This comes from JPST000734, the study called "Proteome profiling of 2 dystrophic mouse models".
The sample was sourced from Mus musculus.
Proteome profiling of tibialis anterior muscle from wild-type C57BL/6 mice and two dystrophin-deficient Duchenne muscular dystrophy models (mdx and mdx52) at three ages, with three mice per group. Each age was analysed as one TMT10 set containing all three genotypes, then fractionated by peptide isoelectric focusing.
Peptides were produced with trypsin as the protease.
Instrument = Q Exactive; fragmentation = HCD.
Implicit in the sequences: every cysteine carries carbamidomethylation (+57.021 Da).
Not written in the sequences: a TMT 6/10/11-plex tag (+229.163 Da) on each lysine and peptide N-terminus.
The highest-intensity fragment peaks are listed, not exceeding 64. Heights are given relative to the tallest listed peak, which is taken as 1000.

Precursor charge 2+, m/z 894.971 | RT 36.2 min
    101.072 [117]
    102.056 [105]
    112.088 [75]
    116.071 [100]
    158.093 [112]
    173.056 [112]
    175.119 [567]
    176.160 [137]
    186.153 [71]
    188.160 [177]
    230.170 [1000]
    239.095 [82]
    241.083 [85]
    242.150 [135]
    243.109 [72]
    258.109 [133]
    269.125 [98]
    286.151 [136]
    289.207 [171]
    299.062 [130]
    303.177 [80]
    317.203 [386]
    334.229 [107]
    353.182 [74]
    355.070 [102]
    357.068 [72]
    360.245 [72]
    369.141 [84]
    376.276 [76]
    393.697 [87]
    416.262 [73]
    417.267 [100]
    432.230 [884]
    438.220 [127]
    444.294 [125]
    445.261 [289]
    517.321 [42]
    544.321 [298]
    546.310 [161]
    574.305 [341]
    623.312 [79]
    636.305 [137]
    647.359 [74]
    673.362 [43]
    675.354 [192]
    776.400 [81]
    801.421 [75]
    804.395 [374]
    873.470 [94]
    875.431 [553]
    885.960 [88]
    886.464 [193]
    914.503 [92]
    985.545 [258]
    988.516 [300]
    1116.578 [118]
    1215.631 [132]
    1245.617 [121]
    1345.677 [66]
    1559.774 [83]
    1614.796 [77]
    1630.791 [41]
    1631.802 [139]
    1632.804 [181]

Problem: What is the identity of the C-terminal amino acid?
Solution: The residue is arginine (R).

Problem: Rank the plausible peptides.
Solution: SQETEALQEQLQR (very strong)

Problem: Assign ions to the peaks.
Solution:
mz,ion
101.072,Q immonium
102.056,E immonium
112.088,R-NH3 immonium
158.093,y1-NH3
175.119,y1
230.170,intact tag
242.150,internal-LQ
258.109,internal-QE
286.151,y2-NH3
289.207,a1
303.177,y2
317.203,b1
416.262,y3
417.267,a2
445.261,b2
544.321,y4
546.310,a3
574.305,b3
647.359,a4
673.362,y5
675.354,b4
776.400,a5
801.421,y6
804.395,b5
875.431,b6
885.960,p-H2O²⁺
886.464,p-NH3²⁺
914.503,y7
985.545,y8
988.516,b7
1116.578,b8
1215.631,y10
1245.617,b9

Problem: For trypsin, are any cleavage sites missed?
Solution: There are none.

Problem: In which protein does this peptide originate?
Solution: Rab-interacting lysosomal protein (Rilp, Q5ND29), residues 137 to 149.

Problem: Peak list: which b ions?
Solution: b1, b2, b3, b4, b5, b6, b7, b8 and b9.

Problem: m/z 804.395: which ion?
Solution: m/z 804.395 is due to b5, that is, the first 5 residues (SQETE), charge 1+.